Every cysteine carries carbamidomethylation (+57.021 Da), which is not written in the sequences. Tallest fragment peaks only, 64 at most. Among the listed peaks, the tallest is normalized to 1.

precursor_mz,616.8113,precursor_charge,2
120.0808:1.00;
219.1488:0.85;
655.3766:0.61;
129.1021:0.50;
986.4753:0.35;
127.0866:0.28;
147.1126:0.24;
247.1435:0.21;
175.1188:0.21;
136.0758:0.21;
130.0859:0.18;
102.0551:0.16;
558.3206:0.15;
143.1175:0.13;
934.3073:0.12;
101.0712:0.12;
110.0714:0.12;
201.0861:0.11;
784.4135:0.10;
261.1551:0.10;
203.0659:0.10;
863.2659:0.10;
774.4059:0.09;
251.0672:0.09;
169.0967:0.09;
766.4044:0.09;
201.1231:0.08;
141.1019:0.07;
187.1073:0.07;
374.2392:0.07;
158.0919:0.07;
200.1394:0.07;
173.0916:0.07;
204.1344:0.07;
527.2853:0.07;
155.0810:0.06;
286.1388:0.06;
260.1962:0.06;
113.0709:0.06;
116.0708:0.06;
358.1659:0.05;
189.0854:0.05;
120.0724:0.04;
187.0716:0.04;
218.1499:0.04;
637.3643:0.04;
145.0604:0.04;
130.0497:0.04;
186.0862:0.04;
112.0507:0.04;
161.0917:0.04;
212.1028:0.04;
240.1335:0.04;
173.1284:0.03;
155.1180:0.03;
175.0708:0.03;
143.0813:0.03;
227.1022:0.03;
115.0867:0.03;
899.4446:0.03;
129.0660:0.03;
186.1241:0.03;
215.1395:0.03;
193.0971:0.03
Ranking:
  FVSDEPPSLGGK - 99%
Modified residues: none; Molecular formula: C55H85N13O19; Error: -0.3 ppm; Bonds covered: 9 of 11
Peak identities:
ion	m/z
y1	147.1126
y2	204.1344
y3	261.1551
y4	374.2392
y6	558.3206
y7	655.3766
y8	784.4135
y9	899.4446
y10	986.4753
b2	247.1435
y1-H2O	129.1021
y1-NH3	130.0859
y2-H2O	186.1241
y2-NH3	187.1073
y7-H2O	637.3643
y8-H2O	766.4044
a2	219.1488
SL-CO internal	173.1284
SD-CO internal	175.0708
SL internal	201.1231
SD internal	203.0659
EP internal	227.1022
immonium E	102.0551
immonium F	120.0808

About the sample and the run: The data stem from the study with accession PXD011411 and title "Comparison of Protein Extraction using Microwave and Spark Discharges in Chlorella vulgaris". The sample is from Chlorella vulgaris. Sample conditions: material: whole cells; treatment: spark discharge; extract: pellet; time: directly processed. The digest was prepared with trypsin. Instrument used: Q Exactive. Fragmentation used: HCD.